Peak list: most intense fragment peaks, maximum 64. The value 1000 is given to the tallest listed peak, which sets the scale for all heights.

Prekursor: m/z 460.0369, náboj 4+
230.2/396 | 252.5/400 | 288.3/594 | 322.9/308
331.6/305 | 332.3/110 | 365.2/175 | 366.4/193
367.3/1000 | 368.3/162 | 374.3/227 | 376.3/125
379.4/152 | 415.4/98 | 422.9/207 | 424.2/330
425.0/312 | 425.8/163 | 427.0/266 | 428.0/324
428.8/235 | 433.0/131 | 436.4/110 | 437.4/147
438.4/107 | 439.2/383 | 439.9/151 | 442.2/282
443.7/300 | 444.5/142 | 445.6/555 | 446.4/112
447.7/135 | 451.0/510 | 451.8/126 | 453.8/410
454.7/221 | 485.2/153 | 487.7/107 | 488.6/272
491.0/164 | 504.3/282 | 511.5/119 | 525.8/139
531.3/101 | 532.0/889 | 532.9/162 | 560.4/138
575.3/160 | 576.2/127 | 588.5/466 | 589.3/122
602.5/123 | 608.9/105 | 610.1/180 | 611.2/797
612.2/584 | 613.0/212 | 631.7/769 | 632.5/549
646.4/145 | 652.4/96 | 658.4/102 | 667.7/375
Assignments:
367.3 b1
532.0 y5++
631.7 y7++
288.3 b3++ or b6+++
445.6 y8+++
588.5 y6++
667.7 y8++
504.3 b2
368.3 b1 isotope
575.3 b3
376.3 y1
Sequence: [TMT6plex]-HHASISELK[TMT6plex]K[TMT6plex], probability 0.99
Mods: a TMT 6/10/11-plex tag on the N-terminus, a TMT 6/10/11-plex tag on K9 and a TMT 6/10/11-plex tag on K10 | Elemental formula: C74[13C]12H144N19[15N]3O21 | Precursor error: -0.3 ppm | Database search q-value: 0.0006 | Source protein: Protein 4.1 (EPB41, P11171) | Taxon: Homo sapiens | Measured neutral mass: 1836.118 Da

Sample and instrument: This one is from Homo sapiens. Protease used: trypsin. Fragmentation was carried out by CID, with Orbitrap Fusion as the instrument. Expect fragment mass errors of up to 0.5 m/z.